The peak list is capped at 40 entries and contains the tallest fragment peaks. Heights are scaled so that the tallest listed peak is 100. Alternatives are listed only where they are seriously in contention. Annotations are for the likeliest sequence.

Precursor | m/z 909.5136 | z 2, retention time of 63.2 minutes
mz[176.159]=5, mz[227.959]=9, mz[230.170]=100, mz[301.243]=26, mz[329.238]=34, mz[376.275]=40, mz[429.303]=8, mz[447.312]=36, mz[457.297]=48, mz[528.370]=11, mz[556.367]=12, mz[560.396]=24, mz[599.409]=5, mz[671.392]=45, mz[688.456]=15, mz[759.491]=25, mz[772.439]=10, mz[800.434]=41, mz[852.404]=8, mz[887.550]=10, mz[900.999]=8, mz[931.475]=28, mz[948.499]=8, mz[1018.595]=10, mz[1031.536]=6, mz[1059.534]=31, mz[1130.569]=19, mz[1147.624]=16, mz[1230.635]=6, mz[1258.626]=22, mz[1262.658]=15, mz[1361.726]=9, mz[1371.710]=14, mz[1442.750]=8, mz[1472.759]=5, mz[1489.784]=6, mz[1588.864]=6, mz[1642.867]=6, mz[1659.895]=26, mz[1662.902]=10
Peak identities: 376.275 is y1 +K[+229.1629], 447.312 is y2 +A, 560.396 is y3 +L, 688.456 is y4 +Q, 759.491 is y5 +A, 887.550 is y6 +Q, 1018.595 is y7 +M, 1147.624 is y8 +E, 1262.658 is y9 +D, 1361.726 is y10 +V, 1489.784 is y11 +Q, 329.238 is b1 +[+229.1629]-V, 457.297 is b2 +Q, 556.367 is b3 +V, 671.392 is b4 +D, 800.434 is b5 +E, 931.475 is b6 +M, 1059.534 is b7 +Q, 1130.569 is b8 +A, 1258.626 is b9 +Q, 1371.710 is b10 +L, 1442.750 is b11 +A, 1472.759 is y11-NH3, 301.243 is a1, 429.303 is a2, 528.370 is a3, 772.439 is a5, 1031.536 is a7, 1230.635 is a9, 900.999 is prec-NH3²⁺, 230.170 is tag ion
Shortlist: {"[+229.1629]-VQVDEMQAQLAK[+229.1629]": 0.99}
PTMs: a TMT 6/10/11-plex tag on the N-terminus and a TMT 6/10/11-plex tag on K12; Chemical formula: C73[13C]8H138N18[15N]2O24S; Mass error: +0.2 ppm; Share of listed intensity explained: 89%; Backbone bonds with an ion: 11 of 11; Order not fixed by the main ion series: none

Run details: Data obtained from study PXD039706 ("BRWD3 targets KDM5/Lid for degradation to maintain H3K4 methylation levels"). Taxon: Drosophila melanogaster. Sample conditions: material: embryos; time: 18-24 h after egg laying; extract: anti-HA immunoprecipitation; mixed conditions: BRWD3-HA IP and Oregon-R control IP, 3 replicates each. Protease: trypsin. Fragmentation by HCD; spectra measured on Orbitrap Fusion.